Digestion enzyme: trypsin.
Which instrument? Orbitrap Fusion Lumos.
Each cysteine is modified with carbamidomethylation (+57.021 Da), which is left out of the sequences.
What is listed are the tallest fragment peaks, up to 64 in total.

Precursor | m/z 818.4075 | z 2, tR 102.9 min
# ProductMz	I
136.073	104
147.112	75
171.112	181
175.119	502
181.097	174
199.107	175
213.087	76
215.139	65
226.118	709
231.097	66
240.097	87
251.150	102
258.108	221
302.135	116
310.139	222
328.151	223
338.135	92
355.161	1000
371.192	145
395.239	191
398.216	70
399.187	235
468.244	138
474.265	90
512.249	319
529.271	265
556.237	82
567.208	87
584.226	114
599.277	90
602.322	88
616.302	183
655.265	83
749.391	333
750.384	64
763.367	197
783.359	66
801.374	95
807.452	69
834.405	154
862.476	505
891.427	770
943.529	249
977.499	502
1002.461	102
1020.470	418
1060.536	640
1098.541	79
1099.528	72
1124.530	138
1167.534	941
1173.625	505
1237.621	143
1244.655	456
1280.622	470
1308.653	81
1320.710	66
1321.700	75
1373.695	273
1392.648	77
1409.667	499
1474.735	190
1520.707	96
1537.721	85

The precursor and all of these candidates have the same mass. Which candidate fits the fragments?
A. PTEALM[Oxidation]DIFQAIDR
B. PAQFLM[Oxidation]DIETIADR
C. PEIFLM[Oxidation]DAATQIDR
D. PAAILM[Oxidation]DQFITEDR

Answer: A (PTEALM[Oxidation]DIFQAIDR). b and y ions matched in the spectrum: 12 for A, 2 for B, 1 for C and 2 for D.

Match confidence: confident
Assignments: y9-CH4SO (1060.536), y10-CH4SO (1173.625), y7 (862.476), y1 (175.119), y8 (977.499), y11-CH4SO (1244.655), y6 (749.391), y12-CH4SO (1373.695), b4 (399.187), b3 (328.151), b3-H2O (310.139), a2 (171.112), b2 (199.107), b2-H2O (181.097), a4 (371.192), y10 (1237.621), y9 (1124.530), internal TEA (302.135), y4 (474.265), y5 (602.322), y11 (1308.653), b10-CH4SO (1098.541)